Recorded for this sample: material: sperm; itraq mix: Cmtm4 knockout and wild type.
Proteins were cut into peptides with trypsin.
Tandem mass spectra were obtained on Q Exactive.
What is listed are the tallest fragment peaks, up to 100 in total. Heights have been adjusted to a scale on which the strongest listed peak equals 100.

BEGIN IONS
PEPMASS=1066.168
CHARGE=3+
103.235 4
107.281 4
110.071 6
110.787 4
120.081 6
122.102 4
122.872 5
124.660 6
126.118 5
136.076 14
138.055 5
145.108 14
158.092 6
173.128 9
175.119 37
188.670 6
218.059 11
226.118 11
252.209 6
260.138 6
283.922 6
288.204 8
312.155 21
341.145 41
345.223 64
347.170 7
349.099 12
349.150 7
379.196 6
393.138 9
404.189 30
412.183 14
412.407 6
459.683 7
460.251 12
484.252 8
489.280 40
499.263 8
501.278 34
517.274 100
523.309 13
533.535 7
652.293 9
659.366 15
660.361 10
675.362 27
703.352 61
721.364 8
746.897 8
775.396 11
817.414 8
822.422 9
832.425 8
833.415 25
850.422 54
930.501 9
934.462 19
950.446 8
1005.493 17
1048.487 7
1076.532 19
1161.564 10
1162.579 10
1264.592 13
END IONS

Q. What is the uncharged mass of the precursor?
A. Taking the proton mass 1.00728 off the m/z and then multiplying by 3 gives 3195.482 Da.

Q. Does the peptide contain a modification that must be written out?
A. Yes, it is modified: an iTRAQ 4-plex tag on the N-terminus, carbamidomethylation on C17 and deamidation on N28.

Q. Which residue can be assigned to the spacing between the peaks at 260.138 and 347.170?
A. Delta = 87.032; match: serine (S) (residue mass 87.032).

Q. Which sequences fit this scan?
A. (+144.10)-DSGLWFPVDPGADASLC(+57.02)GMAATGASGTN(+0.98)AVR [secure]

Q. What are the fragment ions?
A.
y1+ 175.119
y3+ 345.223
y4+ 460.251
y9+ 833.415
y10+ 934.462
y11+ 1005.493
y12+ 1076.532
y14+ 1264.592
b1+ 260.138
b2+ 347.170
b3+ 404.189
b4+ 517.274
b5+ 703.352
b6+ 850.422
b9+ 1161.564
y1-NH3+ 158.092
b4-H2O+ 499.263
a4+ 489.280
a5+ 675.362
a6+ 822.422
int(C(+57.02)G) 218.059
int(PGA) 226.118
int(PVD) 312.155
int(DPGA) 341.145
int(C(+57.02)GM) 349.099
int(PGADA) 412.183
imm. F 120.081
whole tag 145.108

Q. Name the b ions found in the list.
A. b1, b2, b3, b4, b5, b6 and b9.